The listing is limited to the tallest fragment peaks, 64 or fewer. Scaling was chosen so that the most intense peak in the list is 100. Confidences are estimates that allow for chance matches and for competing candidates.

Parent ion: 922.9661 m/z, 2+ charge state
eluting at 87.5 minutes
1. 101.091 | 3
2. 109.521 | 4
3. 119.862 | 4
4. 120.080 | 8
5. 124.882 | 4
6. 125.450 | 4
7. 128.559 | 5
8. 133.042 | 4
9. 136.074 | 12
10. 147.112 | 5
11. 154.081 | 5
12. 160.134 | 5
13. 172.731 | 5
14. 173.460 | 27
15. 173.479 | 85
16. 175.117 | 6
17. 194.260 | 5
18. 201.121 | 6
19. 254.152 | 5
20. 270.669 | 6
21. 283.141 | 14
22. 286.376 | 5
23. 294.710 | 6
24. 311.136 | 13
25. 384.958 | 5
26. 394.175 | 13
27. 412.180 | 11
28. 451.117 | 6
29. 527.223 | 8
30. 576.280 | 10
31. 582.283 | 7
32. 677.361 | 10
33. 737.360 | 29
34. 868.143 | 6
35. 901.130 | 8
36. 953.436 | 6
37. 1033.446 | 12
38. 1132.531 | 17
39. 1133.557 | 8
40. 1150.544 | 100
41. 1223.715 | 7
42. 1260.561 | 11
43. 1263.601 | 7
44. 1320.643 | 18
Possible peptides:
  YFTLGLPTGGTPLGC[Carbamidomethyl]YK 99%
Calculated monoisotopic mass: 1843.9179 Da
Mass error: -0.1 ppm
Bond coverage: 8 of 16
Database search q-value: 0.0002
From protein: Glucosamine-6-phosphate isomerase (ROHU_014421, A0A498NSS4)
Position in protein: 34-50
Species: Labeo rohita
Measured neutral mass: 1843.918 Da
Order not shown by the fragments: Y1-F2, P7-T11, P12-L13, G14-Y16
Fragment matches:
120.08: F immonium
133.04: C(cam) immonium
136.07: Y immonium
147.11: y1
283.14: a2
311.14: b2
394.18: b3-H2O
412.18: b3
527.22: y4
582.28: b5
677.36: b6-H2O
737.36: y6
1132.53: y11-H2O
1150.54: y11
1320.64: y13

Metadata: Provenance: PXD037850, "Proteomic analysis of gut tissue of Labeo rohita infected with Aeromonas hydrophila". The sample derives from Labeo rohita. The sample: material: intestine tissue; treatment: vehicle (PBS injection); time: 48 hours post infection. Digestion was done with trypsin. The mass spectrometer used was Orbitrap Fusion, with HCD as the fragmentation method.